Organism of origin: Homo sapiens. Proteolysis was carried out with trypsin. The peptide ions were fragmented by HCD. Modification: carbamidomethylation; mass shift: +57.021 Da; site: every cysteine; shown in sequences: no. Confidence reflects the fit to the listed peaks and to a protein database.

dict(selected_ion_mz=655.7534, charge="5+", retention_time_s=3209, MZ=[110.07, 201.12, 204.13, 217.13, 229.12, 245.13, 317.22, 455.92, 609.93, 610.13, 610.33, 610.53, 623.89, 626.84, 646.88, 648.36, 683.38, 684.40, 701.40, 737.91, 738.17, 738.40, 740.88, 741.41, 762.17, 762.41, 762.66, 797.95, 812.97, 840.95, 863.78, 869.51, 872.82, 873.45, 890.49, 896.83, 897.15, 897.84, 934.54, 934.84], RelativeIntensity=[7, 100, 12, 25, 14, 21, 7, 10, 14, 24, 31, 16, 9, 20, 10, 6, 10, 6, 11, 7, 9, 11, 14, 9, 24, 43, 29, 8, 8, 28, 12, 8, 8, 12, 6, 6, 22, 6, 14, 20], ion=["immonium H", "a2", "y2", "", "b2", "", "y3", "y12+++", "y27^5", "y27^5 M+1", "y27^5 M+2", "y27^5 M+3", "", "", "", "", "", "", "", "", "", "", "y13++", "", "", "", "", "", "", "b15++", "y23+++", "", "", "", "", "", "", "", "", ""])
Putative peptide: DLPFIVSHRLSNTLSLDIHENHSFALLGK with an M+1 precursor (confidence 75%); DLPFIVSHRLSN(+0.98)TLSLDIHENHSFALLGK (confidence 10%)
A deamidated peptide is hard to tell from a heavier isotope of the unmodified one.
Protein match: Tripeptidyl-peptidase 2 (TPP2, P29144); Protein positions: 905-933; Protein's organism: Homo sapiens; Neutral mass: 3273.731 Da (M+1 peak)